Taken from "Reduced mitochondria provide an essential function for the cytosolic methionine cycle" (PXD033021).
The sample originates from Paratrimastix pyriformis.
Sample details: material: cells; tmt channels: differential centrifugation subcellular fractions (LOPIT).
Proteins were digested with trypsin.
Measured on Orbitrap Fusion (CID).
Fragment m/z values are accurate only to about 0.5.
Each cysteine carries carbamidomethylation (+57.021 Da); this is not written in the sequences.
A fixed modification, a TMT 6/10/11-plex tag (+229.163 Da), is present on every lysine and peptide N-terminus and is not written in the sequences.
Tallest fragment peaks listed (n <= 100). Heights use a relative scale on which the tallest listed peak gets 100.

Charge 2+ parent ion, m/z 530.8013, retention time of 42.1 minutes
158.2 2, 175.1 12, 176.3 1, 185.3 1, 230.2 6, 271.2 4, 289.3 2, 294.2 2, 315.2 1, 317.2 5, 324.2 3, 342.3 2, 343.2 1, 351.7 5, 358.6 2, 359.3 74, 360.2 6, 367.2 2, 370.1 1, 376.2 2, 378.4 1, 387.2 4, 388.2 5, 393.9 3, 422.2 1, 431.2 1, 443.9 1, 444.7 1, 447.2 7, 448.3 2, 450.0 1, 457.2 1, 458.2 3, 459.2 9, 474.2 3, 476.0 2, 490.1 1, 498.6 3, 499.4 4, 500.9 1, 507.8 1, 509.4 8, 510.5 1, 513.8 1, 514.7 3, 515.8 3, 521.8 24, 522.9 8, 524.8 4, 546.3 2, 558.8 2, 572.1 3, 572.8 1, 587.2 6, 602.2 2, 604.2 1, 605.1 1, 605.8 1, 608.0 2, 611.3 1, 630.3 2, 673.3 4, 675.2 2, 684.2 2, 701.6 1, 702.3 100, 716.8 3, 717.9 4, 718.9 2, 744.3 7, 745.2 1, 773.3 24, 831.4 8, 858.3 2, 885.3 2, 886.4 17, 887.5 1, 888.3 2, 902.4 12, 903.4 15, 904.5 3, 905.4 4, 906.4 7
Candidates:
1. SAAQDALR, probability 0.99
Mods: only the fixed ones; Elemental formula: C41[13C]4H78N13[15N]O15; Monoisotopic mass: 1059.5876 Da; Intensity explained: 60%; Backbone bonds with an ion: 7 of 7; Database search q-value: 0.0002; Protein: Uncharacterized protein (PAPYR_2286, A0ABQ8UV54); Position in protein: 50-57; Taxon: Paratrimastix pyriformis; Observed mass: 1059.588 Da; Stretches of unproven order: none
Ion assignments:
y1: 175.1
b1: 317.2
y3: 359.3
b2: 388.2
b3: 459.2
y4: 474.2
precursor-18^2+: 521.8
b4: 587.2
y6: 673.3
b5: 702.3
y7: 744.3
y7 isotope: 745.2
b6: 773.3
b7: 886.4
b7 isotope: 887.5